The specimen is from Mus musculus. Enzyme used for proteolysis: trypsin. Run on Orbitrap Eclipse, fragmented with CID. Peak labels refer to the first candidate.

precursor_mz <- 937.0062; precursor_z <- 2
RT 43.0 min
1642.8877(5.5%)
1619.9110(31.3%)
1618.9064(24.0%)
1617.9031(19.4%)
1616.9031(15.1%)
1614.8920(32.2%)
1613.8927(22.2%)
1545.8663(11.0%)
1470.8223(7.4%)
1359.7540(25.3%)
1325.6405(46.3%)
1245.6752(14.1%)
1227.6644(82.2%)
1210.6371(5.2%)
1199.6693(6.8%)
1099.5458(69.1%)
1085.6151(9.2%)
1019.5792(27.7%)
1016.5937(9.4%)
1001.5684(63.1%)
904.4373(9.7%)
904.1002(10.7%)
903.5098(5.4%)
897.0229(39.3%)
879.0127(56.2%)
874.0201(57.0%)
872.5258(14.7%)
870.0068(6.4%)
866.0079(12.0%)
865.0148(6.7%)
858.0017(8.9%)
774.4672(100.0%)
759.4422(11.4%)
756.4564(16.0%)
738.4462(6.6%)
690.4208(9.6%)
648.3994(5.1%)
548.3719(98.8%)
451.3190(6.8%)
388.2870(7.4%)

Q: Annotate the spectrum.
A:
774.4672: y4
548.3719: y2
1227.6644: b8-H3PO4
1099.5458: b6
1001.5684: b6-H3PO4
1325.6405: b8
756.4564: y4-H2O
872.5258: b5-H3PO4
759.4422: b4-H3PO4
690.4208: b3
1016.5937: y6
1085.6151: y7-H3PO4
451.3190: y1
903.5098: y5

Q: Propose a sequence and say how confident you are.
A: (tmtpro)-TQRS(ph)LEPEPK(tmtpro) - 99%

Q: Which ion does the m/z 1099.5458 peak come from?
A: The m/z 1099.5458 peak is b6, meaning the first 6 residues (TQRSLE), charge 1+.